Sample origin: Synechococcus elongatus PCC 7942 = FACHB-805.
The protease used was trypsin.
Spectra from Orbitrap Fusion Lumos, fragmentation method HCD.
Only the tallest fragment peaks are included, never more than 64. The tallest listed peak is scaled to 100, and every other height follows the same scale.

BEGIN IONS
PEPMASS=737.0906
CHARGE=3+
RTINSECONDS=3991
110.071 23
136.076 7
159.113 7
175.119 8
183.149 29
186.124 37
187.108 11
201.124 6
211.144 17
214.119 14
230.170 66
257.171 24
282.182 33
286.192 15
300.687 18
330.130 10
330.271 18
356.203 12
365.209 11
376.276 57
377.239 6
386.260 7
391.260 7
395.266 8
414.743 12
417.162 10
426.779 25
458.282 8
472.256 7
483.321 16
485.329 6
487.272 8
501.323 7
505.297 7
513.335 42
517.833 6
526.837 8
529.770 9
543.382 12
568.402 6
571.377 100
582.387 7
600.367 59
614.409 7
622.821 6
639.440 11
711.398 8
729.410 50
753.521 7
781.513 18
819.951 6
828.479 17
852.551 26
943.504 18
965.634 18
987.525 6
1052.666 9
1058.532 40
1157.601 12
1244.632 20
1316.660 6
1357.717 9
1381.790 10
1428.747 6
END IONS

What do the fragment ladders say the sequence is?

The precursor is at m/z 737.0906, its charge is 3+, and its neutral mass is 2208.250 Da.

y series, read from the C-terminus, beginning at water plus a proton (19.018):
y1 376.276: +357.258 = K(+229.16)
y2 513.335: +137.059 = H
y3 600.367: +87.032 = S
y4 729.410: +129.043 = E
y5 828.479: +99.069 = V
y6 943.504: +115.025 = D
y7 1058.532: +115.028 = D
y8 1157.601: +99.069 = V
y9 1244.632: +87.031 = S
y10 1357.717: +113.085 = L/I
y11 1428.747: +71.030 = A
Delta (MH+ - last y): 780.51 = a stretch of undetermined residues

From the N-terminus, the b series, with one proton (1.007) as its origin:
b2 214.119: +213.112 = a gap that fits G + R, or N + V (order open)
b3 571.377: +357.258 = K(+229.16)
b5 781.513: +210.136 = a gap that fits L/I + P (order open)
b6 852.551: +71.038 = A
b7 965.634: +113.083 = L/I
b8 1052.666: +87.032 = S
b? 1381.790: +329.124 = a stretch of undetermined residues

Partial sequence: (213.112 Da)K(+229.16)(210.136 Da)ALSVDDVESHK(+229.16). Read L as L or I.

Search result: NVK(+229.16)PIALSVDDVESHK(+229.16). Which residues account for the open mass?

213.112 Da is NV, whose residues add up to 213.111.
210.136 Da is PI, whose residues add up to 210.137.
The peptide's calculated mass is 2208.252 Da.

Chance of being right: 99%
Labelled peaks:
m/z 110.071: imm(H)
m/z 159.113: SV-CO internal
m/z 183.149: PI-CO internal
m/z 186.124: a2
m/z 187.108: SV internal
m/z 201.124: LS internal
m/z 211.144: PI internal
m/z 214.119: b2
m/z 230.170: tag ion
m/z 257.171: y2++
m/z 282.182: PIA internal
m/z 286.192: b3++
m/z 300.687: y3++
m/z 330.130: VDD internal
m/z 356.203: y4-H2O++
m/z 365.209: y4++
m/z 376.276: y1
m/z 391.260: b5++
m/z 395.266: PIAL internal
m/z 414.743: y5++
m/z 417.162: SVDD internal
m/z 426.779: b6++
m/z 472.256: y6++
m/z 483.321: b7++
m/z 513.335: y2
m/z 517.833: b8-H2O++
m/z 526.837: b8++
m/z 529.770: y7++
m/z 543.382: a3
m/z 568.402: K(+229.16)PI internal
m/z 571.377: b3
m/z 600.367: y3
m/z 622.821: y9++
m/z 639.440: K(+229.16)PIA internal
m/z 711.398: y4-H2O
m/z 729.410: y4
m/z 753.521: a5
m/z 781.513: b5
m/z 819.951: y13++
m/z 828.479: y5
m/z 852.551: b6
m/z 943.504: y6
m/z 965.634: b7
m/z 1052.666: b8
m/z 1058.532: y7
m/z 1157.601: y8
m/z 1244.632: y9
m/z 1357.717: y10
m/z 1381.790: b11
m/z 1428.747: y11